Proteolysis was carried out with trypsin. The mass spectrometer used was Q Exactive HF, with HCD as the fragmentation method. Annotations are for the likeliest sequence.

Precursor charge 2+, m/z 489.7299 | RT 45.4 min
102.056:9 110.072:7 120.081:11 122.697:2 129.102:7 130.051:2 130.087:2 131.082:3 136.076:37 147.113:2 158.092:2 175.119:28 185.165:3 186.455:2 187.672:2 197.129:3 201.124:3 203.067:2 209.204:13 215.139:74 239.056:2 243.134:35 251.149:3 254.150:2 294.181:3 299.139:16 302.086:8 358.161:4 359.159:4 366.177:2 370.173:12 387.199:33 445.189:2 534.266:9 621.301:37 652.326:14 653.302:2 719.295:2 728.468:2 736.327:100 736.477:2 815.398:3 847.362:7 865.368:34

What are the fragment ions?
175.119 y1 +R, 387.199 y3 +PD, 534.266 y4 +F, 621.301 y5 +S, 736.327 y6 +D, 865.368 y7 +E, 243.134 b2 +LE, 358.161 b3 +D, 445.189 b4 +S, 158.092 y1-NH3, 370.173 y3-NH3, 719.295 y6-NH3, 847.362 y7-H2O, 215.139 a2, 203.067 int. DS, 102.056 immonium E, 120.081 immonium F

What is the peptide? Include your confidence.
LEDSFPDR (99%)

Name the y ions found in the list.
y1, y3, y4, y5, y6 and y7.